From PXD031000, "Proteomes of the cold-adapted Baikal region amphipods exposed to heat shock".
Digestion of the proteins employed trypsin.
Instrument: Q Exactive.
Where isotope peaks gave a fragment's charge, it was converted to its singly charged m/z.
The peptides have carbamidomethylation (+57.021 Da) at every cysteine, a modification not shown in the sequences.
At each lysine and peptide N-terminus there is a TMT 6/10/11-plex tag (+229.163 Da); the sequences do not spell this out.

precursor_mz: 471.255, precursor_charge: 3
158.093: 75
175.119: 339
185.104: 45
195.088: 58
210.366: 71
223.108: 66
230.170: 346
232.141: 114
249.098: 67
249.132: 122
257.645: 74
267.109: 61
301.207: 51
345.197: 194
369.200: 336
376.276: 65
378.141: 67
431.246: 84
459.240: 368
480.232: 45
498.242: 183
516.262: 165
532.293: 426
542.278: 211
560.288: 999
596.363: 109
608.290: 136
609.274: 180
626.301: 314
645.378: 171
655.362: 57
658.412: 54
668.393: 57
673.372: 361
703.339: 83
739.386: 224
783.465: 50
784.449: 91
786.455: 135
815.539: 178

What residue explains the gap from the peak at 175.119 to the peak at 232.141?
The difference is 57.022, which corresponds to glycine (G), residue mass 57.021.

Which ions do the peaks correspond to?
b3 at 560.29 | a3 at 532.29 | b2 at 459.24 | b4 at 673.37 | cleaved tag at 230.17 | y1 at 175.12 | y3 at 369.20 | y5 at 626.30 | y6 at 739.39 | b3-H2O at 542.28 | b1 at 345.20 | y4 at 498.24 | y5-NH3 at 609.27 | a4 at 645.38 | y5-H2O at 608.29 | b5 at 786.46 | y2 at 232.14 | a2 at 431.25 | y1-NH3 at 158.09 | internal EH-H2O at 249.10 | internal EH at 267.11 | internal HG at 195.09 | b4-H2O at 655.36 | y3^2 at 185.10 | y4-H2O at 480.23

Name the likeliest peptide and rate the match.
DNTLIQEHGR (prob. 99%)

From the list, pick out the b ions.
b1, b2, b3, b4 and b5.

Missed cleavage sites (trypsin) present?
There are none.

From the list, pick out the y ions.
y1, y2, y3, y4, y5 and y6.

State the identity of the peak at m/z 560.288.
You are looking at b3 at m/z 560.288, which corresponds to the first 3 residues (DNT), charge 1+.